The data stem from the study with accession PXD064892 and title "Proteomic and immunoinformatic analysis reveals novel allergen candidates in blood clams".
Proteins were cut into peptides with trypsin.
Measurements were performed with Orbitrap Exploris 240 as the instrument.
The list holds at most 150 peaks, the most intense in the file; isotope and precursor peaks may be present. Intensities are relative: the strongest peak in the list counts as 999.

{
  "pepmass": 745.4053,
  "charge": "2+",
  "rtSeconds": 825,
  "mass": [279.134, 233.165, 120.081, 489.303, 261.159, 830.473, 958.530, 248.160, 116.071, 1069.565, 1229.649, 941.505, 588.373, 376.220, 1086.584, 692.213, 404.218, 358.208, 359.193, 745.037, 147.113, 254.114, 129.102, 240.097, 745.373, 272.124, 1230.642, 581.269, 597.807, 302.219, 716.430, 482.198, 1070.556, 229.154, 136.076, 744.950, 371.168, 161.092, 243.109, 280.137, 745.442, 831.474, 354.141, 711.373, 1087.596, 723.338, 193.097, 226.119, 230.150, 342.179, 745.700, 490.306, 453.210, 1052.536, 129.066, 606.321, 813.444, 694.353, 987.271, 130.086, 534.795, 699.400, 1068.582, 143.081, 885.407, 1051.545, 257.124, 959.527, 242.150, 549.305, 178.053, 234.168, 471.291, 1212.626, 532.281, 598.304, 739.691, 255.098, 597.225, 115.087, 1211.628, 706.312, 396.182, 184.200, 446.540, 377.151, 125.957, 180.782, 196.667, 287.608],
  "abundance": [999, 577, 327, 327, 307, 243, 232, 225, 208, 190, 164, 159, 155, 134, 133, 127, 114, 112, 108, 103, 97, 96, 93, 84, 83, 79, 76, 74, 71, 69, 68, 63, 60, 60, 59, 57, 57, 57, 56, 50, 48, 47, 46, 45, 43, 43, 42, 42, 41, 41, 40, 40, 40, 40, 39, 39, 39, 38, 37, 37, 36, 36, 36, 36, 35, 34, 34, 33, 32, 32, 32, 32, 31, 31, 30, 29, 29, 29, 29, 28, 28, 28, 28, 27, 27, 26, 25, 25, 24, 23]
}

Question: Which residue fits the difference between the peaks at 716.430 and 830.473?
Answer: The peaks are 114.043 apart, matching asparagine (N) with residue mass 114.043.

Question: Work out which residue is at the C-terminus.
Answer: K = lysine.

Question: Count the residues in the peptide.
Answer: A total of 12 residues.

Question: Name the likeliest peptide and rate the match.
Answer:
1. FLE[Methyl]QQNQVLQTK (0.90)

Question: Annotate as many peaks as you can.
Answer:
* 147.11 = y1
* 248.16 = y2
* 376.22 = y3
* 489.30 = y4
* 588.37 = y5
* 716.43 = y6
* 830.47 = y7
* 958.53 = y8
* 1086.58 = y9
* 1229.65 = y10
* 261.16 = b2
* 404.22 = b3
* 532.28 = b4
* 129.10 = y1-18
* 130.09 = y1-17
* 230.15 = y2-18
* 358.21 = y3-18
* 359.19 = y3-17
* 471.29 = y4-18
* 699.40 = y6-17
* 813.44 = y7-17
* 941.51 = y8-17
* 1068.58 = y9-18
* 1069.57 = y9-17
* 534.80 = y9-18^2
* 1211.63 = y10-18
* 1212.63 = y10-17
* 606.32 = y10-18^2
* 885.41 = b7-17
* 233.17 = a2
* 242.15 = int LQ
* 243.11 = int QN
* 254.11 = int E[Methyl]Q-18
* 257.12 = int QQ
* 272.12 = int E[Methyl]Q
* 342.18 = int NQV
* 371.17 = int QQN
* 120.08 = imm F
* 234.17 = a2 M+1
* 490.31 = y4 M+1
* 831.47 = y7 M+1
* 959.53 = y8 M+1
* 1087.60 = y9 M+1
* 1230.64 = y10 M+1

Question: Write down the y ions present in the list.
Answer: y1, y2, y3, y4, y5, y6, y7, y8, y9 and y10.

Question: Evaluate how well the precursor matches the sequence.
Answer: The m/z should be 745.4041 in theory, so the error is +1.6 ppm.